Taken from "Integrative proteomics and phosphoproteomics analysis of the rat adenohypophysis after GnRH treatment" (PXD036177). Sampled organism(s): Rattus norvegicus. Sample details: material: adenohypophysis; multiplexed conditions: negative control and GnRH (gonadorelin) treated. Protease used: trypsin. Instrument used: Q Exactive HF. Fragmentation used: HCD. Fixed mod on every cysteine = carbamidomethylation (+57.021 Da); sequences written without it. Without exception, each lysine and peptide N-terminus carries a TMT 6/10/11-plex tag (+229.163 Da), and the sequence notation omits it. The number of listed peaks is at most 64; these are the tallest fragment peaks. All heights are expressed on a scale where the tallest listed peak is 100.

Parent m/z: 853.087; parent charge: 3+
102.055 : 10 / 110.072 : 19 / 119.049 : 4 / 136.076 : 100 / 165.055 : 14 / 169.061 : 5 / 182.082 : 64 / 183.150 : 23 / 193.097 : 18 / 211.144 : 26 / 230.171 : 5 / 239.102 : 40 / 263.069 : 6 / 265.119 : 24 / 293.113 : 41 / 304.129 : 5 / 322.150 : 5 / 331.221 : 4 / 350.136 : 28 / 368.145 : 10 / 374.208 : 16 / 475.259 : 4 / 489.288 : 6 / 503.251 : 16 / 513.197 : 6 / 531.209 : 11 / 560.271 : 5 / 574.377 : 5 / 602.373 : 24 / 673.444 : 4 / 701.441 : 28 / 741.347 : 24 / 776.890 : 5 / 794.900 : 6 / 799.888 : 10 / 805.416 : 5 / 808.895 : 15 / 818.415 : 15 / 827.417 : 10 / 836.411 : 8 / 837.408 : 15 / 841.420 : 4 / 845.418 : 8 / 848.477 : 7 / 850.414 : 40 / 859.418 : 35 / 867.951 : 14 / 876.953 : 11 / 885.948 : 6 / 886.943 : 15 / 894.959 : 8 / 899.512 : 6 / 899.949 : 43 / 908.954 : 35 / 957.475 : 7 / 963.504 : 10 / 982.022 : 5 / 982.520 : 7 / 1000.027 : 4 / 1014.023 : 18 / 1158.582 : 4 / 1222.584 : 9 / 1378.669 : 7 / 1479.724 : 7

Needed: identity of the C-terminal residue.
It is tyrosine (Y).

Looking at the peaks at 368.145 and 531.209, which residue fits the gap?
The distance between the peaks is 163.064, which fits the residue mass of tyrosine (Y), 163.063.

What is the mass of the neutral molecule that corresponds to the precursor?
The calculation (m/z − 1.00728) × 3 returns 2556.239 Da.

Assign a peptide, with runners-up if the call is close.
TTGIVM(ox)DSGDGVTHTVPIYEGY (0.99)

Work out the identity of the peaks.
136.076 Y immonium
182.082 y1
899.949 b16-H2O^2
293.113 int(YE)
239.102 y2
850.414 b15-H2O^2
859.418 b15^2
908.954 b16^2
350.136 y3-H2O
701.441 b5
211.144 int(PI)
741.347 y6
265.119 int(YE-CO)
602.373 b4
183.150 int(PI-CO)
110.072 H immonium
1014.023 b18^2
374.208 int(PIY)
503.251 int(PIYE)
808.895 b14^2
531.209 y4
799.888 b14-H2O^2
963.504 b7
368.145 y3
102.055 E immonium
1222.584 b10
1378.669 b12
1479.724 b13
957.475 b17^2
848.477 b6
899.512 b7-CH4SO
263.069 int(M(ox)D)
489.288 b3
513.197 y4-H2O
574.377 a4
230.171 whole tag
560.271 int(PIYEG)
673.444 a5
331.221 b1
1158.582 b10-CH4SO

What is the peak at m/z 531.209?
Ion y4 is the peak at m/z 531.209: the last 4 residues (YEGY), charge 1+.

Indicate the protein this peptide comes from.
Actin, cytoplasmic 2 (Actg1, P63259), residues 148 to 169 (other genes whose proteins hold it: 4).

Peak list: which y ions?
y1, y2, y3, y4 and y6.

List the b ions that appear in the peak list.
b1, b3, b4, b5, b6, b7, b10, b12, b13, b14, b15, b16, b17 and b18.